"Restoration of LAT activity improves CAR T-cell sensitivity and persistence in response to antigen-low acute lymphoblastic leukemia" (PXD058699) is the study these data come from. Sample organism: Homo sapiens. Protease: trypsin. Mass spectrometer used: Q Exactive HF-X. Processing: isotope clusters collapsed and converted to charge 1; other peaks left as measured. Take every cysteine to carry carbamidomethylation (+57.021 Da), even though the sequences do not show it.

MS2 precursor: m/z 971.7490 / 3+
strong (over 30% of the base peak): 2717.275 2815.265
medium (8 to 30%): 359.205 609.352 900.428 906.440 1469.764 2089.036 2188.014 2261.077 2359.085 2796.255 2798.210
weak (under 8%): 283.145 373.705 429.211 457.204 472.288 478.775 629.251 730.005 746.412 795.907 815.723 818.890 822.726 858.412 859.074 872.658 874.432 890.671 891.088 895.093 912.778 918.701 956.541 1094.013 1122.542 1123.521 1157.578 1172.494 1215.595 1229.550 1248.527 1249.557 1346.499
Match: S(+79.97)GSGSVGN(+0.98)GSSRYS(+79.97)PSQNSPIHHIPSR
Assignment confidence: 90%
Formula: C113H179N39O48P2 | Matched intensity: 32% | Source protein: Bcl-2-associated transcription factor 1 (BCLAF1, Q9NYF8) | Protein positions: 272-298 | Taxon: Homo sapiens | Neutral mass: 2912.225 Da
Fragment matches:
| m/z | ion |
|---|---|
| 359.21 | y3 |
| 373.71 | y6^2 |
| 457.20 | b6-H3PO4 |
| 472.29 | y4 |
| 478.78 | y8^2 |
| 609.35 | y5 |
| 629.25 | b8-H3PO4 |
| 746.41 | y6 |
| 818.89 | y14^2 |
| 900.43 | y15^2 |
| 956.54 | y8 |
| 1094.01 | y19^2 |
| 1172.49 | b23-H3PO4^2 |
| 1229.55 | y22^2 |
| 1346.50 | b14-H3PO4 |
| 1469.76 | y13 |
| 2089.04 | y19-H3PO4 |
| 2261.08 | y21-H3PO4 |
| 2359.09 | y21 |